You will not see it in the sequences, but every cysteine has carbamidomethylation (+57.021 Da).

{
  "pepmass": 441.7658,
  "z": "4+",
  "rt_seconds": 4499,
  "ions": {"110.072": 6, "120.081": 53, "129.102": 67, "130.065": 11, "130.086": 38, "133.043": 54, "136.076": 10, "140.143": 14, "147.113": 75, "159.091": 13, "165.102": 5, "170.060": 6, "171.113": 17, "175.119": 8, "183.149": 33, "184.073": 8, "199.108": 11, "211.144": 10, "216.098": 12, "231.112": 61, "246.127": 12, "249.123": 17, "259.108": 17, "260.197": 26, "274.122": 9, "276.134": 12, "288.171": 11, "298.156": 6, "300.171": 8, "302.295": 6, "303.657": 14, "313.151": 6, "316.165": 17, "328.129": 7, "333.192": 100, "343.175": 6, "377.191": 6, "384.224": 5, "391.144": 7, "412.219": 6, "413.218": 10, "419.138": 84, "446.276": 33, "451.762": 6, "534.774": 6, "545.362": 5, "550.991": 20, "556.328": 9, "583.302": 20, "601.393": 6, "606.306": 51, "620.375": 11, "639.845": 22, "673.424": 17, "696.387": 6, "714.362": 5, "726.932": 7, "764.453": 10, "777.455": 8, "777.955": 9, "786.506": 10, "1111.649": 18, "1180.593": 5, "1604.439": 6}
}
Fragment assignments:
m/z 147.113: y1
m/z 260.197: y2
m/z 601.393: y5
m/z 764.453: y6
m/z 1111.649: y9
m/z 556.328: y9 2+
m/z 620.375: y10 2+
m/z 726.932: y12 2+
m/z 777.455: y13 2+
m/z 550.991: y14 3+
m/z 211.144: b2
m/z 639.845: b11 2+
m/z 696.387: b12 2+
m/z 129.102: y1-H2O
m/z 130.086: y1-NH3
m/z 183.149: a2
m/z 313.151: internal PTN
m/z 412.219: internal PTNV
m/z 110.072: imm H
m/z 136.076: imm Y
m/z 777.955: y13 2+ 13C
Rank 1: LPTNVKPLHYDIILK
How sure: 0.99
Modified residues: none; Calculated monoisotopic mass: 1763.0345 Da; Source protein: Puromycin-sensitive aminopeptidase and related aminopeptidases (A0A0F7SL58); Location: 46-60; Precursor neutral mass: 1763.034 Da; Residues whose order the peaks leave open: N4-V5, P7-H9

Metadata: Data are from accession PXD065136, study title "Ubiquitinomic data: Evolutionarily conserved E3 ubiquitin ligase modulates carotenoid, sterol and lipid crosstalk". Taxonomy: Phaffia rhodozyma. Recorded for this sample: strain: CBS 6938; genotype: wild type; material: cells; time: 12 h culture; extract: K-ε-GG ubiquitin remnant peptide enrichment. Digest: trypsin. Spectra were recorded on Q Exactive HF-X using HCD fragmentation.